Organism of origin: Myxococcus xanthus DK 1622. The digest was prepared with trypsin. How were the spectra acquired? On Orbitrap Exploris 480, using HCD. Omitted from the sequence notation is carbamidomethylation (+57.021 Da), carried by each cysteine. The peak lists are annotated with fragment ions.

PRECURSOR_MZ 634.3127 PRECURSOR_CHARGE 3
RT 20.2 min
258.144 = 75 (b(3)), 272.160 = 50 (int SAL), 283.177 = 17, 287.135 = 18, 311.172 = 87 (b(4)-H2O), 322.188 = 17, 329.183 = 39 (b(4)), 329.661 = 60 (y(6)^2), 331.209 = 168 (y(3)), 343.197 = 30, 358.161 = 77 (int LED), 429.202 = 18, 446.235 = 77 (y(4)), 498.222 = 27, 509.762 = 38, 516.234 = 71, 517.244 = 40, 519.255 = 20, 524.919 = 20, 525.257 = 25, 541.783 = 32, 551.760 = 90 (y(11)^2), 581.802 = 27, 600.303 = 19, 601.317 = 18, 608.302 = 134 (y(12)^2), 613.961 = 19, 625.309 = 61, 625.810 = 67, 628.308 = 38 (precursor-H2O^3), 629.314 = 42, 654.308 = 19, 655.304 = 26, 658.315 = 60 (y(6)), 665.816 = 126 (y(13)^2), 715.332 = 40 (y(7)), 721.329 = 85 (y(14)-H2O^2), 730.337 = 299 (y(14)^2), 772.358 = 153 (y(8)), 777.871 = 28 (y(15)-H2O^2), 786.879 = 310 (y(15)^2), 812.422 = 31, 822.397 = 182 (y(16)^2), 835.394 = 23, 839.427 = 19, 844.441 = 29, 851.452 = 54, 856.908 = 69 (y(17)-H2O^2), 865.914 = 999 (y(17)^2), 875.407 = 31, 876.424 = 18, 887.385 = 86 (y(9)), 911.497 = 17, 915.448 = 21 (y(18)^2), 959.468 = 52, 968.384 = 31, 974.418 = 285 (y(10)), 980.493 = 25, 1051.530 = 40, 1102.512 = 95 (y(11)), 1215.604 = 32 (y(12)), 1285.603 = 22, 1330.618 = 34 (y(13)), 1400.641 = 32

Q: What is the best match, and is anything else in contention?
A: AVSALEDLKSDGGPDDGVR [99%]

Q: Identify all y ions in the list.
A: y3, y4, y6, y7, y8, y9, y10, y11, y12, y13, y14, y15, y16, y17 and y18.